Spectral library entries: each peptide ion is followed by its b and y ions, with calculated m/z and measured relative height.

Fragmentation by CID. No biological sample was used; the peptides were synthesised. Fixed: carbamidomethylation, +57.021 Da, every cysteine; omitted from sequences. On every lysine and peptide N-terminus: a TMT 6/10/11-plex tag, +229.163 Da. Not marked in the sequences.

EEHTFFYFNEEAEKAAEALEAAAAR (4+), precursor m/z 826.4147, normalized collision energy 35
pico m/z 246.156, int. 2 = y2; pico m/z 313.161, int. 2 = b3++; pico m/z 317.193, int. 7 = y3
pico m/z 359.213, int. 2 = b1; pico m/z 363.685, int. 7 = b4++; pico m/z 388.230, int. 11 = y4
pico m/z 437.219, int. 14 = b5++; pico m/z 459.267, int. 22 = y5; pico m/z 486.759, int. 1 = y10++
pico m/z 488.255, int. 6 = b2; pico m/z 510.753, int. 28 = b6++; pico m/z 588.310, int. 37 = y6
pico m/z 592.285, int. 29 = b7++; pico m/z 625.314, int. 5 = b3; pico m/z 665.819, int. 17 = b8++
pico m/z 701.394, int. 44 = y7; pico m/z 707.366, int. 1 = y18+++; pico m/z 722.840, int. 21 = b9++
pico m/z 726.362, int. 3 = b4; pico m/z 754.037, int. 81 = b14+++; pico m/z 765.428, int. 15 = y13++
pico m/z 772.431, int. 38 = y8; pico m/z 777.716, int. 92 = b15+++; pico m/z 787.362, int. 26 = b10++
pico m/z 800.946, int. 14 = y14++; pico m/z 801.395, int. 58 = b16+++; pico m/z 810.743, int. 4 = y20+++
pico m/z 844.409, int. 74 = b17+++; pico m/z 851.883, int. 22 = b11++; pico m/z 859.766, int. 1 = y21+++
pico m/z 865.468, int. 29 = y15++; pico m/z 868.088, int. 100 = b18+++; pico m/z 873.430, int. 3 = b5
pico m/z 887.402, int. 13 = b12++; pico m/z 893.448, int. 3 = y22+++; pico m/z 901.474, int. 24 = y9
pico m/z 905.783, int. 14 = b19+++; pico m/z 929.989, int. 17 = y16++; pico m/z 939.134, int. 1 = y23+++
pico m/z 948.797, int. 55 = b20+++; pico m/z 951.923, int. 14 = b13++; pico m/z 972.511, int. 46 = y10
pico m/z 982.149, int. 3 = y24+++; pico m/z 987.010, int. 29 = y17++; pico m/z 996.155, int. 19 = b22+++
pico m/z 1020.499, int. 16 = b6; pico m/z 1043.548, int. 19 = y11; pico m/z 1060.545, int. 36 = y18++
pico m/z 1130.552, int. 6 = b14++; pico m/z 1142.076, int. 32 = y19++; pico m/z 1166.070, int. 10 = b15++
pico m/z 1183.562, int. 3 = b7; pico m/z 1201.589, int. 7 = b16++; pico m/z 1215.611, int. 27 = y20++
pico m/z 1266.110, int. 6 = b17++; pico m/z 1289.145, int. 6 = y21++; pico m/z 1301.629, int. 8 = b18++
pico m/z 1493.729, int. 1 = b22++

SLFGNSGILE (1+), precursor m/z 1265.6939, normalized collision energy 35
pico m/z 430.286, int. 7 = b2; pico m/z 577.355, int. 15 = b3; pico m/z 634.376, int. 8 = b4
pico m/z 748.419, int. 21 = b5; pico m/z 835.451, int. 19 = b6; pico m/z 836.415, int. 3 = y8
pico m/z 892.473, int. 42 = b7; pico m/z 949.499, int. 2 = y9; pico m/z 1005.557, int. 100 = b8
pico m/z 1118.641, int. 99 = b9

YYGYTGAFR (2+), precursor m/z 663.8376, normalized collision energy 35
pico m/z 322.187, int. 3 = y2; pico m/z 393.224, int. 42 = y3; pico m/z 450.246, int. 6 = y4
pico m/z 551.294, int. 9 = y5; pico m/z 556.297, int. 24 = b2; pico m/z 613.318, int. 16 = b3
pico m/z 714.357, int. 7 = y6; pico m/z 771.378, int. 39 = y7; pico m/z 776.382, int. 21 = b4
pico m/z 877.429, int. 17 = b5; pico m/z 934.442, int. 100 = y8; pico m/z 1005.488, int. 57 = b7
pico m/z 1152.556, int. 28 = b8

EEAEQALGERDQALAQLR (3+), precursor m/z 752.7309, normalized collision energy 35
pico m/z 288.203, int. 3 = y2; pico m/z 359.213, int. 14 = b1; pico m/z 400.243, int. 1 = y7++
pico m/z 416.262, int. 7 = y3; pico m/z 487.299, int. 16 = y4; pico m/z 488.255, int. 27 = b2
pico m/z 535.807, int. 38 = y9++; pico m/z 559.292, int. 23 = b3; pico m/z 600.383, int. 18 = y5
pico m/z 628.839, int. 12 = y11++; pico m/z 671.420, int. 29 = y6; pico m/z 685.381, int. 11 = y12++
pico m/z 688.335, int. 50 = b4; pico m/z 720.900, int. 39 = y13++; pico m/z 729.357, int. 100 = b11++
pico m/z 784.929, int. 34 = y14++; pico m/z 793.386, int. 12 = b12++; pico m/z 799.478, int. 52 = y7
pico m/z 816.394, int. 21 = b5; pico m/z 828.905, int. 36 = b13++; pico m/z 849.450, int. 9 = y15++
pico m/z 885.447, int. 89 = b14++; pico m/z 887.431, int. 34 = b6; pico m/z 914.505, int. 23 = y8
pico m/z 920.966, int. 35 = b15++; pico m/z 949.490, int. 20 = y17++; pico m/z 984.995, int. 60 = b16++
pico m/z 1000.515, int. 20 = b7; pico m/z 1041.537, int. 63 = b17++; pico m/z 1057.536, int. 5 = b8
pico m/z 1070.607, int. 2 = y9; pico m/z 1186.579, int. 15 = b9; pico m/z 1457.707, int. 1 = b11

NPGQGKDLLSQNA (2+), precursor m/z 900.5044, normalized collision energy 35
pico m/z 344.213, int. 9 = b1; pico m/z 419.188, int. 1 = y4; pico m/z 441.266, int. 1 = b2
pico m/z 498.287, int. 2 = b3; pico m/z 520.816, int. 2 = b6++; pico m/z 578.330, int. 51 = b7++
pico m/z 626.346, int. 7 = b4; pico m/z 634.872, int. 20 = b8++; pico m/z 645.357, int. 2 = y6
pico m/z 651.864, int. 2 = y10++; pico m/z 680.375, int. 3 = y11++; pico m/z 683.367, int. 4 = b5
pico m/z 691.414, int. 34 = b9++; pico m/z 728.901, int. 9 = y12++; pico m/z 734.930, int. 13 = b10++
pico m/z 760.384, int. 2 = y7; pico m/z 798.959, int. 27 = b11++; pico m/z 855.981, int. 100 = b12++
pico m/z 1040.625, int. 2 = b6; pico m/z 1117.641, int. 2 = y8; pico m/z 1155.652, int. 13 = b7
pico m/z 1174.663, int. 7 = y9; pico m/z 1268.736, int. 2 = b8; pico m/z 1359.743, int. 2 = y11
pico m/z 1381.820, int. 4 = b9; pico m/z 1456.796, int. 11 = y12; pico m/z 1468.852, int. 1 = b10

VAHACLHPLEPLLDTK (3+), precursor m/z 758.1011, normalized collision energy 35
pico m/z 269.171, int. 1 = b3++; pico m/z 329.239, int. 3 = b1; pico m/z 376.276, int. 5 = y1
pico m/z 384.705, int. 9 = b5++; pico m/z 400.276, int. 4 = b2; pico m/z 441.247, int. 8 = b6++
pico m/z 458.289, int. 4 = y6++; pico m/z 477.323, int. 28 = y2; pico m/z 509.776, int. 41 = b7++
pico m/z 537.335, int. 4 = b3; pico m/z 558.303, int. 6 = b8++; pico m/z 579.353, int. 2 = y8++
pico m/z 592.350, int. 15 = y3; pico m/z 608.372, int. 9 = b4; pico m/z 614.845, int. 24 = b9++
pico m/z 627.879, int. 20 = y9++; pico m/z 679.366, int. 100 = b10++; pico m/z 696.408, int. 5 = y10++
pico m/z 705.434, int. 16 = y4; pico m/z 727.892, int. 15 = b11++; pico m/z 768.402, int. 7 = b5
pico m/z 784.434, int. 6 = b12++; pico m/z 818.518, int. 5 = y5; pico m/z 832.966, int. 1 = y12++
pico m/z 840.977, int. 8 = b13++; pico m/z 868.484, int. 4 = y13++; pico m/z 881.486, int. 24 = b6
pico m/z 898.490, int. 29 = b14++; pico m/z 915.571, int. 83 = y6; pico m/z 937.014, int. 2 = y14++
pico m/z 949.014, int. 4 = b15++; pico m/z 972.532, int. 6 = y15++; pico m/z 1018.545, int. 29 = b7
pico m/z 1044.614, int. 13 = y7; pico m/z 1157.698, int. 5 = y8; pico m/z 1254.751, int. 30 = y9
pico m/z 1357.725, int. 5 = b10

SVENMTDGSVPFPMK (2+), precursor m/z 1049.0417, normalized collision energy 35
pico m/z 317.202, int. 1 = b1; pico m/z 376.276, int. 11 = y1; pico m/z 416.271, int. 3 = b2
pico m/z 507.316, int. 2 = y2; pico m/z 545.313, int. 8 = b3; pico m/z 546.310, int. 1 = y8++
pico m/z 603.823, int. 3 = y9++; pico m/z 604.369, int. 49 = y3; pico m/z 659.356, int. 9 = b4
pico m/z 751.437, int. 5 = y4; pico m/z 790.397, int. 17 = b5; pico m/z 848.490, int. 100 = y5
pico m/z 890.944, int. 1 = y14++; pico m/z 891.444, int. 6 = b6; pico m/z 947.559, int. 10 = y6
pico m/z 1006.471, int. 62 = b7; pico m/z 1034.591, int. 2 = y7; pico m/z 1063.493, int. 4 = b8
pico m/z 1091.612, int. 42 = y8; pico m/z 1150.525, int. 23 = b9; pico m/z 1206.639, int. 7 = y9
pico m/z 1249.593, int. 36 = b10; pico m/z 1307.687, int. 6 = y10; pico m/z 1346.646, int. 1 = b11
pico m/z 1438.727, int. 3 = y11; pico m/z 1493.714, int. 13 = b12; pico m/z 1552.770, int. 4 = y12
pico m/z 1681.813, int. 2 = y13; pico m/z 1721.808, int. 5 = b14

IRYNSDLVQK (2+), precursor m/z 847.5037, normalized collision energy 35
pico m/z 343.254, int. 2 = b1; pico m/z 376.276, int. 15 = y1; pico m/z 489.764, int. 3 = b6++
pico m/z 499.355, int. 5 = b2; pico m/z 504.334, int. 18 = y2; pico m/z 546.306, int. 1 = b7++
pico m/z 595.840, int. 2 = b8++; pico m/z 603.403, int. 8 = y3; pico m/z 659.869, int. 5 = b9++
pico m/z 662.419, int. 2 = b3; pico m/z 676.380, int. 5 = y9++; pico m/z 716.487, int. 90 = y4
pico m/z 776.462, int. 4 = b4; pico m/z 831.514, int. 5 = y5; pico m/z 863.494, int. 1 = b5
pico m/z 918.546, int. 4 = y6; pico m/z 978.521, int. 100 = b6; pico m/z 1032.589, int. 4 = y7
pico m/z 1091.605, int. 8 = b7; pico m/z 1190.673, int. 12 = b8; pico m/z 1195.652, int. 11 = y8
pico m/z 1318.732, int. 16 = b9; pico m/z 1351.753, int. 1 = y9